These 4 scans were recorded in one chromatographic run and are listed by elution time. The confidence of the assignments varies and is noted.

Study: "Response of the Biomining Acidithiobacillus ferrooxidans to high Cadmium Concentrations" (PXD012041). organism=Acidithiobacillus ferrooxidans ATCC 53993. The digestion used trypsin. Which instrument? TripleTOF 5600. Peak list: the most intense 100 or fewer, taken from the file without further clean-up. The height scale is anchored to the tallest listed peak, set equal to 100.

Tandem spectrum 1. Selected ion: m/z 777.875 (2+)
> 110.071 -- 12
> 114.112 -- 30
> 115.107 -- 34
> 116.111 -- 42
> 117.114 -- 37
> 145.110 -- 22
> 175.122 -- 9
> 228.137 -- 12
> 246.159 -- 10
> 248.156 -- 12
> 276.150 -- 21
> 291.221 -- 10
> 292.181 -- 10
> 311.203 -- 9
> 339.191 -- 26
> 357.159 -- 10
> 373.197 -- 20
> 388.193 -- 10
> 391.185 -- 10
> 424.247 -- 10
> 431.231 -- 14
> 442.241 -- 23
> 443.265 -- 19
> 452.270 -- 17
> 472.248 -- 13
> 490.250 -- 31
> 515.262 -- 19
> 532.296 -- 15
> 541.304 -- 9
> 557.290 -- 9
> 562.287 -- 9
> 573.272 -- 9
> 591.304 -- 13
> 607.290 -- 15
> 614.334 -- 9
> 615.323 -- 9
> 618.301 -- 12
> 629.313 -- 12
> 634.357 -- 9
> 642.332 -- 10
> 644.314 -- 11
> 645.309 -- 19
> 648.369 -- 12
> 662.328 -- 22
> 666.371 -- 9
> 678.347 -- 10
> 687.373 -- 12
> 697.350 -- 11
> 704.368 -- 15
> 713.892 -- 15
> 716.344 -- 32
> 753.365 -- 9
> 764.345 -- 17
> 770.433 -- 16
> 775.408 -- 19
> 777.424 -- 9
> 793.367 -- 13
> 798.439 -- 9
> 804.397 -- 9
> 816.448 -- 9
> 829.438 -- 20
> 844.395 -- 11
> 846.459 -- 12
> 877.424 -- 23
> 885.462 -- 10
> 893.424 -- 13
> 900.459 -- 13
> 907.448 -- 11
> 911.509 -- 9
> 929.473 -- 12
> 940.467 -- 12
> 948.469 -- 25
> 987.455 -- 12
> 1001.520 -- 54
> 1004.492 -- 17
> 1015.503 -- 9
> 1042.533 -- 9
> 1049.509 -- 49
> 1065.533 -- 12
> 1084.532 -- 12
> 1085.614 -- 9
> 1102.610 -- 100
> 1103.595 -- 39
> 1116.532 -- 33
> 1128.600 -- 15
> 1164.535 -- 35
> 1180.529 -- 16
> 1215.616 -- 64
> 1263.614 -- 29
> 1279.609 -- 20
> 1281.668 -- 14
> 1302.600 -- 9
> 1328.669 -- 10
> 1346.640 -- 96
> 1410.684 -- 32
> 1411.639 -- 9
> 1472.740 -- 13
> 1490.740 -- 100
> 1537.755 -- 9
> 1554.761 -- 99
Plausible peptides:
  [iTRAQ4plex]-MVDTALAM[Oxidation]MGQAR | more likely than not
  [iTRAQ4plex]-MVDTALAMM[Oxidation]GQAR | less likely
Observed mass: 1553.735 Da
Peak labels under the best match:
114.112,reporter ion
115.107,reporter ion
116.111,reporter ion
117.114,reporter ion
145.110,whole tag
175.122,y1
246.159,y2
248.156,a1
276.150,b1
431.231,y4
490.250,b3
562.287,y5
573.272,b4-H2O
591.304,b4
644.314,b5-H2O
662.328,b5
775.408,b6
829.438,y8-CH4SO
846.459,b7
893.424,y8
1001.520,y10-CH4SO
1065.533,y10
1180.529,y11
1215.616,y12-CH4SO
1279.609,y12
1554.761,precursor

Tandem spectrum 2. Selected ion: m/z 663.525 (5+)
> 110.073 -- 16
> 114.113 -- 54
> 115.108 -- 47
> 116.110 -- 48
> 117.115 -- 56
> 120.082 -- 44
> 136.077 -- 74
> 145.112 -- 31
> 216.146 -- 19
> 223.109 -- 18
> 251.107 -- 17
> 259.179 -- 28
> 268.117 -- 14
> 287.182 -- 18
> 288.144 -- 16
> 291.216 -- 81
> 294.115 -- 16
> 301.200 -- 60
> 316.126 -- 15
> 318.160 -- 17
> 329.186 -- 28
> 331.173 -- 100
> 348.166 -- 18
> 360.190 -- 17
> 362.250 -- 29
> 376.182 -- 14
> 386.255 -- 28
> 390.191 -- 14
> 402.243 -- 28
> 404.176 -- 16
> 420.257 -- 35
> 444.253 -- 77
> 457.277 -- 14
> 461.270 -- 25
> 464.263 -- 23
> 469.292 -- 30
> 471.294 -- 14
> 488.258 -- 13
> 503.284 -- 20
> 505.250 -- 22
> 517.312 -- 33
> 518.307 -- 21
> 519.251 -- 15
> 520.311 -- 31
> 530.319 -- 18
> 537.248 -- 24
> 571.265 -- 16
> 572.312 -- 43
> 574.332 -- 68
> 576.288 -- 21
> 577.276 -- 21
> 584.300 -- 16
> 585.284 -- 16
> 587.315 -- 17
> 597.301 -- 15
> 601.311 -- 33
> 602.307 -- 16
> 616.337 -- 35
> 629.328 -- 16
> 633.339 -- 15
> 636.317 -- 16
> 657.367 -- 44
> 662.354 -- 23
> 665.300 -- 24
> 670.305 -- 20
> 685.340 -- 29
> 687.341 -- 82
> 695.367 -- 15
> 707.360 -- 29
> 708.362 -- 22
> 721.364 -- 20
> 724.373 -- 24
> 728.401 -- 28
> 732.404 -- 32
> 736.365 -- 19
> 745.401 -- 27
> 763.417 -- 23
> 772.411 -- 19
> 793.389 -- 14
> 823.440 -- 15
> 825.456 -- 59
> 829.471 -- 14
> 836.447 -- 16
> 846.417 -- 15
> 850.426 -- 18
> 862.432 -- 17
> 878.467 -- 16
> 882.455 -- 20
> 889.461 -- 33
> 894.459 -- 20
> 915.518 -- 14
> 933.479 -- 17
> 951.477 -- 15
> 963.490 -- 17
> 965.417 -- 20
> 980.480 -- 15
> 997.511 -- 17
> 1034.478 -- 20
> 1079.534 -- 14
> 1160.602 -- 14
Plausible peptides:
  [iTRAQ4plex]-ADIQDYNSTPK[iTRAQ4plex]YETFSYLPAM[Oxidation]GPEK[iTRAQ4plex] | highly likely
Modified residues: an iTRAQ 4-plex tag on the N-terminus, an iTRAQ 4-plex tag on K11, oxidation on M21 and an iTRAQ 4-plex tag on K25
Theoretical neutral mass: 3312.6226 Da
Intensity explained: 41%
Backbone bonds with an ion: 11 of 24
Observed mass: 3312.589 Da
Peak labels:
114.113,reporter ion
115.108,reporter ion
116.110,reporter ion
117.115,reporter ion
120.082,Imm-F
136.077,Imm-Y
216.146,b1
291.216,y1
331.173,b2
402.243,y2-H2O
420.257,y2
444.253,b3
517.312,y3
572.312,b4
574.332,y4
657.367,y5-CH4SO
670.305,b5-NH3
687.341,b5
721.364,y5
728.401,y6-CH4SO
825.456,y7-CH4SO
889.461,y7

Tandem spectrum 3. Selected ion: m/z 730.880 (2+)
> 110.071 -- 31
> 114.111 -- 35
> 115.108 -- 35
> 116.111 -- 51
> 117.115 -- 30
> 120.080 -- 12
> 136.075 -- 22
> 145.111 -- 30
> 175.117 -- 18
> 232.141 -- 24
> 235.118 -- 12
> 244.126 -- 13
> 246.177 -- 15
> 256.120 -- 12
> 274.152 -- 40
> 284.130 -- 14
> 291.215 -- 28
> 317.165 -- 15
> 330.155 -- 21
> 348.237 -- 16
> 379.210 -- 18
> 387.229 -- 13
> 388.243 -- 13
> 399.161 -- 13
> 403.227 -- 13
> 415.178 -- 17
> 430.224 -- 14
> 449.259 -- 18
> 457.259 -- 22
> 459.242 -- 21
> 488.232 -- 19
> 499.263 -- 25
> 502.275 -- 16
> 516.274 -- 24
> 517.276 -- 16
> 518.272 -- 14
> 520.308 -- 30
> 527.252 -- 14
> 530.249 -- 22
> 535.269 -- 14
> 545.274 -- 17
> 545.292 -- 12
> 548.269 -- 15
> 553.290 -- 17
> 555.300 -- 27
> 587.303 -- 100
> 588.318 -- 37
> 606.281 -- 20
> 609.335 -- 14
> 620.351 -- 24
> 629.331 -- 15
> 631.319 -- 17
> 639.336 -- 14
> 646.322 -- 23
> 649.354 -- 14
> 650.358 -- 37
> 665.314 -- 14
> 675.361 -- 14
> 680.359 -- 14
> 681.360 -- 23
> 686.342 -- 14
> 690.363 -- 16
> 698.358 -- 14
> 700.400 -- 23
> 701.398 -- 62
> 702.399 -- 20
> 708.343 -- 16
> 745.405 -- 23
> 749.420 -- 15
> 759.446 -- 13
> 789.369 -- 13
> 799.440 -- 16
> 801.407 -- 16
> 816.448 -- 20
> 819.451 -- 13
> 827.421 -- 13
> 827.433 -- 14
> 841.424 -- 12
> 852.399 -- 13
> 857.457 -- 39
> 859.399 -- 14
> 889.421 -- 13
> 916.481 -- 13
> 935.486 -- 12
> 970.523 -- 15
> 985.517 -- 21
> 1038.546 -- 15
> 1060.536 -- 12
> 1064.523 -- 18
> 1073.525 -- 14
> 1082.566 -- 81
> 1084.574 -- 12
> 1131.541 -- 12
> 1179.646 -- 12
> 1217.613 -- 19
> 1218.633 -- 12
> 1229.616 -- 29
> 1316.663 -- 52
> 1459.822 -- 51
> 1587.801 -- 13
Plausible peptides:
  [iTRAQ4plex]-SFPGTFAAYLSR | highly likely
Modified residues: an iTRAQ 4-plex tag on the N-terminus
Theoretical neutral mass: 1459.7581 Da
Intensity explained: 21%
Backbone bonds with an ion: 7 of 11
Observed mass: 1459.745 Da
Peak labels:
114.111,reporter ion
115.108,reporter ion
116.111,reporter ion
117.115,reporter ion
120.080,Imm-F
136.075,Imm-Y
145.111,whole tag
175.117,y1
232.141,b1
379.210,b2
609.335,y5
680.359,y6
827.433,y7
985.517,y9
1082.566,y10
1229.616,y11

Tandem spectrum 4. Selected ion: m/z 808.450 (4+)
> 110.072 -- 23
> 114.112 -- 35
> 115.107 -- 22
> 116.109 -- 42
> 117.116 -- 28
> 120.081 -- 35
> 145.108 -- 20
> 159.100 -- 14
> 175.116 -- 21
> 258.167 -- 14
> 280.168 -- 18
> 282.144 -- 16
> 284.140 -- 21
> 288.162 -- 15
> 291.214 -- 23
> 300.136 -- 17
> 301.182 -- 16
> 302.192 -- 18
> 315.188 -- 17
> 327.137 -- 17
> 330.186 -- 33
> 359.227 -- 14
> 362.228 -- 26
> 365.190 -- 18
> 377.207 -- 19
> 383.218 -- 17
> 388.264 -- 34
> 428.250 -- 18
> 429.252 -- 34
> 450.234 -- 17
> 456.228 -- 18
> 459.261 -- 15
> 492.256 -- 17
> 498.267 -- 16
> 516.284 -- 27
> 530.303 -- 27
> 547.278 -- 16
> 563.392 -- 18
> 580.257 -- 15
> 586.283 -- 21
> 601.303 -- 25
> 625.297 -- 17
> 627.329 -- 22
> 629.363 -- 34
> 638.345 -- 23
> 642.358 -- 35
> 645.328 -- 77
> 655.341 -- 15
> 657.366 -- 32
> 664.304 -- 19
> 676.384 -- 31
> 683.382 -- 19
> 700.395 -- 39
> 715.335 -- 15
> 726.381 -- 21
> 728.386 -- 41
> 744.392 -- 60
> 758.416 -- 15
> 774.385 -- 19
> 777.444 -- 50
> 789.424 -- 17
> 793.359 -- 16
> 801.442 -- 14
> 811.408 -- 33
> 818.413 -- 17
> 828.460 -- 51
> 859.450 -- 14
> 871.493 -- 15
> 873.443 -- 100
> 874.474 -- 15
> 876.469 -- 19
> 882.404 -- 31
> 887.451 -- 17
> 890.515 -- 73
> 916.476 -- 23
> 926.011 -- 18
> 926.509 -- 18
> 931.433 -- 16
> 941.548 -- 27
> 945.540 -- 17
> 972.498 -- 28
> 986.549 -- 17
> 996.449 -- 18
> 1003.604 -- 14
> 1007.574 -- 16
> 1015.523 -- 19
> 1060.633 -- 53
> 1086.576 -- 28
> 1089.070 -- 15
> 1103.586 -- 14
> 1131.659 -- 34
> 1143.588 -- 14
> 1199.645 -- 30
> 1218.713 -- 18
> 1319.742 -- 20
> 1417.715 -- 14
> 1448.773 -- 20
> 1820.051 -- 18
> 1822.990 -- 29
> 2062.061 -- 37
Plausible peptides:
  [iTRAQ4plex]-VRPVEAFRPWTPAGAAPDNILQAVAGGAVR | highly likely
Modified residues: an iTRAQ 4-plex tag on the N-terminus
Theoretical neutral mass: 3229.7594 Da
Intensity explained: 24%
Backbone bonds with an ion: 12 of 29
Observed mass: 3229.771 Da
Peak labels:
114.112,reporter ion
115.107,reporter ion
116.109,reporter ion
117.116,reporter ion
120.081,Imm-F
145.108,whole tag
175.116,y1
315.188,y7^2
459.261,y5
530.303,y6
629.363,y7
642.358,y13^2
683.382,y8-NH3
700.395,y8
726.381,b19^3
828.460,y9
874.474,y19^2
916.476,y20-NH3^2
926.011,b16^2
926.509,b16^2 M+1
941.548,y10
986.549,b28^3
1089.070,b19^2